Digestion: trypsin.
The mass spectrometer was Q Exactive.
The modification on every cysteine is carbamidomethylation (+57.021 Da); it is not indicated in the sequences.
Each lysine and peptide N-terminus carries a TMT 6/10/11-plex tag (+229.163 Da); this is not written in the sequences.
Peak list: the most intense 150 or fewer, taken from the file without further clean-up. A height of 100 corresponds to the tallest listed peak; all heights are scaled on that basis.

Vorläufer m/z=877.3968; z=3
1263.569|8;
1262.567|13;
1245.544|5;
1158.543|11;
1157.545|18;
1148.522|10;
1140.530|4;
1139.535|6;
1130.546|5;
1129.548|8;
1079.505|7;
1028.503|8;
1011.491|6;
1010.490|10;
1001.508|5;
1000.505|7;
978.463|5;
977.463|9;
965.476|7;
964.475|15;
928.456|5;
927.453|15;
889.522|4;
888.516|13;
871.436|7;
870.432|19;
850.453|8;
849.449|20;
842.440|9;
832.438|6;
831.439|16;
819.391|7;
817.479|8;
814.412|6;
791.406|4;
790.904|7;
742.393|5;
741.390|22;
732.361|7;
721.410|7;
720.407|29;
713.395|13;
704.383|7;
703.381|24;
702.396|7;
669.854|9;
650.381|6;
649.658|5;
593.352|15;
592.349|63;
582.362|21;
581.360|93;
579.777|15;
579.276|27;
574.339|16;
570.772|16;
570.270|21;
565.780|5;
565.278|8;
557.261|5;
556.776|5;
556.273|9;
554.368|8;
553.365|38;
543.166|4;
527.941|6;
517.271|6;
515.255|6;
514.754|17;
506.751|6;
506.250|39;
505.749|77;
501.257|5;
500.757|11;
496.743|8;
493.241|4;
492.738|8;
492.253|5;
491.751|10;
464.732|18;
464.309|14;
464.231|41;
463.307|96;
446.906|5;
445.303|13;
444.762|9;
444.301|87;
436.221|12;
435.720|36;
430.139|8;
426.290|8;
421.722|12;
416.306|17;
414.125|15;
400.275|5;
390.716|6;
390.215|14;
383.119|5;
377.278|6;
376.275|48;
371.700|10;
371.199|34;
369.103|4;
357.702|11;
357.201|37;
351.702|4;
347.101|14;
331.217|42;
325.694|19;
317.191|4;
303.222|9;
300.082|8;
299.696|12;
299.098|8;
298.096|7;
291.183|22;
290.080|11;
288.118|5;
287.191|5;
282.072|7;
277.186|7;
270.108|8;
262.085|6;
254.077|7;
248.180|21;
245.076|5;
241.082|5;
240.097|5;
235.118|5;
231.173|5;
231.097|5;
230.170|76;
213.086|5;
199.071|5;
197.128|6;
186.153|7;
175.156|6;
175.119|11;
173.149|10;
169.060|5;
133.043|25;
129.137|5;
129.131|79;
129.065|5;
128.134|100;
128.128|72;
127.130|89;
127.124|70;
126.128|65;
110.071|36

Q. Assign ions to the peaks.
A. {"376.275": "y1", "463.307": "y2", "592.349": "y3", "720.407": "y4", "849.449": "y5", "964.475": "y6", "1079.505": "y7", "331.217": "b1", "444.301": "b2", "581.360": "b3", "291.183": "b3^2", "741.390": "b4", "371.199": "b4^2", "870.432": "b5", "435.720": "b5^2", "927.453": "b6", "464.231": "b6^2", "1028.503": "b7", "514.754": "b7^2", "1157.545": "b8", "579.276": "b8^2", "574.339": "y3-H2O", "702.396": "y4-H2O", "703.381": "y4-NH3", "351.702": "y4-H2O^2", "831.439": "y5-H2O", "1148.522": "y8-H3PO4", "1262.567": "y9-H3PO4", "426.290": "b2-H2O", "1010.490": "b7-H2O", "505.749": "b7-H2O^2", "1139.535": "b8-H2O", "570.270": "b8-H2O^2", "303.222": "a1", "416.306": "a2", "553.365": "a3", "713.395": "a4", "842.440": "a5", "1000.505": "a7", "1129.548": "a8", "213.086": "internal TE-H2O", "231.097": "internal TE", "245.076": "internal DE", "262.085": "internal CE-CO", "270.108": "internal EGT-H2O", "288.118": "internal EGT", "290.080": "internal CE", "298.096": "internal HC", "347.101": "internal CEG", "110.071": "imm H", "133.043": "imm C(cam)", "230.170": "tag ion", "126.128": "tag reporter", "127.124": "tag reporter", "127.130": "tag reporter", "128.128": "tag reporter", "128.134": "tag reporter", "129.131": "tag reporter", "129.137": "tag reporter", "231.173": "tag ion iso1", "371.700": "b4^2 iso1", "377.278": "y1 iso1", "436.221": "b5^2 iso1", "445.303": "b2 iso1", "464.309": "y2 iso1", "464.732": "b6^2 iso1", "506.250": "b7-H2O^2 iso1", "506.751": "b7-H2O^2 iso2", "515.255": "b7^2 iso1", "554.368": "a3 iso1", "570.772": "b8-H2O^2 iso1", "579.777": "b8^2 iso1", "582.362": "b3 iso1", "593.352": "y3 iso1", "704.383": "y4-NH3 iso1", "721.410": "y4 iso1", "742.393": "b4 iso1", "832.438": "y5-H2O iso1", "850.453": "y5 iso1", "871.436": "b5 iso1", "928.456": "b6 iso1", "965.476": "y6 iso1", "1001.508": "a7 iso1", "1011.491": "b7-H2O iso1", "1130.546": "a8 iso1", "1140.530": "b8-H2O iso1", "1158.543": "b8 iso1", "1263.569": "y9-H3PO4 iso1"}

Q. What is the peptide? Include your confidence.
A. TLHCEGTEINS[+79.9663]DDEQESK (prob. 99%)

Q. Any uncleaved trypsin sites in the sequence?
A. No, none.

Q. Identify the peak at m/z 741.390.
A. That's b4 at m/z 741.390, in other words the first 4 residues (TLHC), charge 1+.